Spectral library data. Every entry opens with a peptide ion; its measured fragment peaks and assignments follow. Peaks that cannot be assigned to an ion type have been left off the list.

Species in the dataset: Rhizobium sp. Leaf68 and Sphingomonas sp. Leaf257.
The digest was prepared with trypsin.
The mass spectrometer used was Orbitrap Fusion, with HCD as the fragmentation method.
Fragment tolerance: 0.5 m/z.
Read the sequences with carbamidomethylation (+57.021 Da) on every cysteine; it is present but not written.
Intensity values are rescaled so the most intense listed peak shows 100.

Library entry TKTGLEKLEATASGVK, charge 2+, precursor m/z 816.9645
129.14 58 y1-H2O+
147.13 23 y1+
230.14 28 b2+
246.10 21 y2+
303.10 17 y3+ or a3+
501.34 25 b5+
502.40 26 y10++
562.38 33 y6+
612.41 21 b6-H2O+
633.38 27 y7+
702.67 100 y14++
758.52 24 b7+
762.37 23 y8+
808.16 55 precursor-H2O++
875.47 36 y9+
1003.59 19 y10+
1132.53 19 y11+
Probability correct: 99%